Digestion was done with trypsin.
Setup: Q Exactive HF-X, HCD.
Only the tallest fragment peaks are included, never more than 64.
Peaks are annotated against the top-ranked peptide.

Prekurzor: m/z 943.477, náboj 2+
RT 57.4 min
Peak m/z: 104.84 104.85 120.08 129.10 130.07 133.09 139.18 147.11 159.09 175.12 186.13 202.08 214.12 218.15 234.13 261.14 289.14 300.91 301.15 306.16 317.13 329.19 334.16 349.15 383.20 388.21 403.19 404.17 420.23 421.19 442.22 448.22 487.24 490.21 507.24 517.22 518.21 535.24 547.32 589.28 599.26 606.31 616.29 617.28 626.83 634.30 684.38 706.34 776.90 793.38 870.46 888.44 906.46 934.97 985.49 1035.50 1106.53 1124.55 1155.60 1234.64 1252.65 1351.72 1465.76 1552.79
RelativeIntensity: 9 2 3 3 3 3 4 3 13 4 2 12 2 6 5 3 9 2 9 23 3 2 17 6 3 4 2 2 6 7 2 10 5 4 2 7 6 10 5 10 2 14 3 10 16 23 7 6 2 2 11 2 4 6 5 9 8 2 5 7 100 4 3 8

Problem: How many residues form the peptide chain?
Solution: Its length is 16 residues.

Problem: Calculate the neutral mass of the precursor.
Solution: 1884.939 Da, from (m/z − 1.00728) × 2.

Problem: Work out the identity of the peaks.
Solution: y1 at 147.11, y2 at 218.15, y5 at 547.32, y6 at 684.38, y7 at 870.46, y8 at 985.49, y10 at 1155.60, y11 at 1252.65, y11++ at 626.83, y12 at 1351.72, y13 at 1465.76, y14 at 1552.79, y14++ at 776.90, b2 at 334.16, b3 at 421.19, b4 at 535.24, b5 at 634.30, y1-H2O at 129.10, y3-H2O at 329.19, y11-H2O at 1234.64, b4-H2O at 517.22, b4-NH3 at 518.21, b5-H2O at 616.29, b5-NH3 at 617.28, a2 at 306.16, a4 at 507.24, a5 at 606.31, precursor-NH3++ at 934.97, int. NV-CO at 186.13, int. SN at 202.08, int. NV at 214.12, int. SNV at 301.15, int. FSN at 349.15, int. PGLD at 383.20, int. FSNV at 448.22, int. PGLDWH at 706.34, imm(F) at 120.08, imm(W) at 159.09

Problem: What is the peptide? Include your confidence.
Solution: {"WFSNVPGLDWHSLEAK": "confident"}